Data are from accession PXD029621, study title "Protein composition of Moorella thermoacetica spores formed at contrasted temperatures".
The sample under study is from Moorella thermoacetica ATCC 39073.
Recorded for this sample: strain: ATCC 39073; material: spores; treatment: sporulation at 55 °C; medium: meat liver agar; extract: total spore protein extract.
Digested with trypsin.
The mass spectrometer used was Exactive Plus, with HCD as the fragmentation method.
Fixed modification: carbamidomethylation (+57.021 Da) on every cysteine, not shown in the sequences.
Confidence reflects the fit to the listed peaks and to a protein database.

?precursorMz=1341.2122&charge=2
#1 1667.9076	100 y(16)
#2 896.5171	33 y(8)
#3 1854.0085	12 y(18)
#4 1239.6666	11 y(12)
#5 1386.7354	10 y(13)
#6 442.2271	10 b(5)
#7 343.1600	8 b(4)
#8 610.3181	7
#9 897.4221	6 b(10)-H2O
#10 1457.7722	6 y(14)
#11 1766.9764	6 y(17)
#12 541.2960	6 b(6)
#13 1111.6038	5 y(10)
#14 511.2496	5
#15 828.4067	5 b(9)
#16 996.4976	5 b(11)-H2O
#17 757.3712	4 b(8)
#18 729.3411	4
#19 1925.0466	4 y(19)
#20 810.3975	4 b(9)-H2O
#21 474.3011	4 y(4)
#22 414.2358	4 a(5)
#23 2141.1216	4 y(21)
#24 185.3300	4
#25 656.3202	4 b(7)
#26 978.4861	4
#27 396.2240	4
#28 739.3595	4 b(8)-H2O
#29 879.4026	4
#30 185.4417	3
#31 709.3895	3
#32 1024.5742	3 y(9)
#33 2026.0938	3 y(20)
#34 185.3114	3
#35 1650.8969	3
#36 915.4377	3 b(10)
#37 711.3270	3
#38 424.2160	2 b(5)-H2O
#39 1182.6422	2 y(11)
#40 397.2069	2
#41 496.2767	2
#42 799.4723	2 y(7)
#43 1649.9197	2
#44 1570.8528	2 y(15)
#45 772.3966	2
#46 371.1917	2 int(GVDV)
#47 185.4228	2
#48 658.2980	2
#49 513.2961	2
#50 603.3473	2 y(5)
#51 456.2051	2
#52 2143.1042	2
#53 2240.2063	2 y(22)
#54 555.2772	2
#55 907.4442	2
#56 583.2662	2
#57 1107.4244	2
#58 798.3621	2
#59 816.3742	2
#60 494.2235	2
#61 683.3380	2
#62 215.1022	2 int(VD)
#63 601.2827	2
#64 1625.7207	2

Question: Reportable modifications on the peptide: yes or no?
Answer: No, none to report.

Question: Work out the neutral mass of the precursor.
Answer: In daltons, 2680.410, from (m/z − 1.00728) × 2.

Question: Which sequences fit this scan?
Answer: AGVDVVDTASVPLAFGASQPPVETVVR (firm)

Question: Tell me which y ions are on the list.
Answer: y4, y5, y7, y8, y9, y10, y11, y12, y13, y14, y15, y16, y17, y18, y19, y20, y21 and y22.

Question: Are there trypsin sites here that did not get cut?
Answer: None.

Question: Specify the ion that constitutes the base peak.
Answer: m/z 1667.9076 is identified as y(16), representing the last 16 residues (PLAFGASQPPVETVVR), charge 1+.

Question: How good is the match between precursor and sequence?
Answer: Theoretical m/z 1341.2109; mass error +1.0 ppm.